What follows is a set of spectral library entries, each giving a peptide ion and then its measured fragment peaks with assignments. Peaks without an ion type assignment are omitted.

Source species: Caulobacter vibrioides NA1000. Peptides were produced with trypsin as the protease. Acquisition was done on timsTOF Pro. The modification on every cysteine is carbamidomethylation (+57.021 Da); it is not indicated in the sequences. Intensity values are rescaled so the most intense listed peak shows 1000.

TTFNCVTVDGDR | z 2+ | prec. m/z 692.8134
262.119[41] [internal FN];275.081[59] [internal NC];332.159[436] [b3-H2O];347.166[362] [y3];374.151[72] [internal NCV]
422.150[69] [internal FNC];445.172[58] [y4-NH3];446.203[52] [b4-H2O];461.209[30] [y8++];462.197[562] [y4]
523.195[30] [internal TFNC];561.264[416] [y5];624.240[161] [b5];633.779[28] [y11-NH3++];662.309[1000] [y6]
695.314[28] [a6];706.296[65] [b6-NH3];723.313[59] [b6];761.378[514] [y7];806.356[41] [b7-H2O]
903.403[36] [y8-H2O];905.411[54] [b8-H2O];921.413[416] [y8];1018.439[29] [y9-NH3];1035.455[460] [y9]
1182.520[689] [y10];1384.621[490] [precursor]
P(correct): 0.99

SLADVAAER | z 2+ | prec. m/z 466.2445
273.155[46] [y5++];286.141[36] [internal ADV];358.170[52] [y3-NH3];375.193[93] [y3];387.185[32] [b4]
446.241[245] [y4];545.301[410] [y5];660.330[394] [y6];714.342[34] [y7-NH3];731.369[1000] [y7]
P(correct): 0.99

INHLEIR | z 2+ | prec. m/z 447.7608
228.135[121] [b2];304.160[131] [b5++];325.187[41] [y5-H2O++];347.181[42] [b3-H2O];348.167[33] [b3-NH3]
352.198[52] [b6-NH3++];365.198[57] [b3];382.214[79] [y6-H2O++];400.224[50] [y3-NH3];417.248[614] [y3]
439.245[74] [precursor-NH3++];460.269[36] [b4-H2O];461.245[46] [b4-NH3];478.274[76] [b4];607.309[31] [b5]
667.388[913] [y5];764.405[159] [y6-NH3];781.429[1000] [y6]
P(correct): 0.85

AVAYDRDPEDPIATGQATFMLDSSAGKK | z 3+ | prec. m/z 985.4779
275.206[104] [y2];332.232[109] [y3];342.133[154] [internal DPE];500.236[172] [b9-H2O++];566.741[179] [b10++]
577.335[550] [y6];615.277[115] [b11++];692.351[455] [y7];707.329[129] [b13++];762.873[156] [y15-NH3++]
771.381[412] [y15++];797.899[106] [y16-H2O++];806.908[249] [y16++];885.930[215] [b17++];936.477[443] [y9]
979.475[500] [precursor-H2O+++];1009.985[115] [b19++];1132.492[572] [b10];1184.605[136] [y11];1255.638[170] [y12]
1275.631[183] [y24++];1514.705[443] [b14];1822.933[1000] [y18];2164.082[651] [y21]
P(correct): 0.99

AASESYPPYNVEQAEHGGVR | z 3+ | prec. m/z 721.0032
230.113[11] [b3];261.122[11] [internal YP];286.102[34] [internal SES-H2O];304.113[18] [internal SES];341.146[19] [b4-H2O]
359.154[16] [b4];375.165[29] [internal PYN];428.177[50] [b5-H2O];472.217[14] [internal PPYN];477.196[11] [internal ESYP]
525.286[29] [y5];571.291[23] [internal PPYNV];591.240[60] [b6-H2O];609.253[17] [b6];654.325[11] [y6]
706.310[13] [b7];715.000[14] [precursor-H2O+++];725.373[11] [y7];853.423[15] [y8];982.468[48] [y9]
1081.536[14] [y10];1195.581[13] [y11];1358.648[15] [y12];1455.699[74] [y13];1534.737[27] [y14-H2O]
1552.752[1000] [y14];1715.814[94] [y15];1802.845[78] [y16];1913.875[15] [y17-H2O];1931.887[36] [y17]
2000.903[22] [y18-H2O];2001.919[40] [y18-NH3];2018.920[34] [y18]
P(correct): 0.99